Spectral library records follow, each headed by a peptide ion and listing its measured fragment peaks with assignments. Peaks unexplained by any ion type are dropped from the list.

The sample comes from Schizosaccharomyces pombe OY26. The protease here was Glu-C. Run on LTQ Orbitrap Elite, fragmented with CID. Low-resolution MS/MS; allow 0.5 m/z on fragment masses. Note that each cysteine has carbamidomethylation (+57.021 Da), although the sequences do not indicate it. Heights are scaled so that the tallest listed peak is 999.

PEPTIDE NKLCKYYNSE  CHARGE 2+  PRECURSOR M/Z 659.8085
225.98 [129] [b2-NH3]
235.11 [112] [y2]
243.21 [171] [b2]
338.09 [242] [b3-H2O]
349.24 [147] [y3]
356.16 [274] [b3]
494.15 [128] [y4-H2O]
499.10 [111] [b4-NH3]
512.31 [109] [y4]
516.27 [290] [b4]
586.46 [333] [b9++]
602.92 [348] [y9++]
675.19 [121] [y5]
789.28 [107] [b6-H2O]
790.39 [128] [b6-NH3]
803.32 [248] [y6]
804.30 [152] [y6 13C]
807.30 [171] [b6]
953.35 [110] [b7-NH3]
963.29 [959] [y7]
964.31 [419] [y7 13C]
970.50 [273] [b7]
971.38 [150] [b7 13C]
1067.42 [98] [b8-NH3]
1076.37 [999] [y8]
1077.38 [523] [y8 13C]
1084.39 [99] [b8]
P(correct): 99%

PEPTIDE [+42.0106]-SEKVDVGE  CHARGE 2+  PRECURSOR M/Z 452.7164
148.09 [239] [y1]
204.98 [511] [y2]
241.01 [65] [b2-H2O]
304.10 [129] [y3]
369.13 [47] [b3-H2O]
370.23 [135] [b3-NH3 or b7-H2O++]
379.15 [266] [b7++ or y7-H2O++]
387.25 [111] [b3]
388.19 [204] [y7++]
419.14 [199] [y4]
486.30 [304] [b4]
518.16 [197] [y5]
601.18 [320] [b5]
602.23 [47] [b5 13C]
682.31 [140] [b6-H2O]
700.31 [999] [b6]
701.35 [129] [b6 13C]
739.29 [124] [b7-H2O]
757.32 [539] [b7]
758.42 [82] [b7 13C]
775.30 [76] [y7]
P(correct): 99%

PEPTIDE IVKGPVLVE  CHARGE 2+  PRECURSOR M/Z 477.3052
147.96 [161] [y1]
185.09 [268] [a2]
213.06 [279] [b2]
247.12 [263] [y2]
341.21 [47] [b3]
360.26 [52] [y3]
403.73 [241] [b8++]
441.22 [41] [y4-H2O]
495.39 [79] [b5]
594.36 [358] [b6]
595.52 [74] [b6 13C]
613.36 [140] [y6]
614.48 [57] [y6 13C]
707.50 [879] [b7]
708.49 [171] [b7 13C]
741.52 [999] [y7]
742.44 [208] [y7 13C]
806.58 [652] [b8]
807.56 [180] [b8 13C]
840.61 [69] [y8]
P(correct): 99%

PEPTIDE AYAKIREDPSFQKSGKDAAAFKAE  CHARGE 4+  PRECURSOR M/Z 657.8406
207.03 [91] [a2]
235.02 [58] [b2]
347.19 [52] [y3]
474.47 [999] [b8++]
494.22 [63] [y4]
561.58 [242] [y16+++]
565.32 [83] [y5]
703.82 [66] [b12++]
707.45 [49] [y7]
712.44 [92] [b20+++]
732.81 [256] [y20+++]
767.83 [118] [b13++]
775.41 [106] [y21+++]
799.08 [394] [y22+++]
822.40 [109] [y8]
823.42 [52] [y8 13C]
947.53 [257] [b8]
948.57 [151] [b8 13C]
1094.72 [42] [y11]
1141.60 [63] [b21++]
P(correct): 99%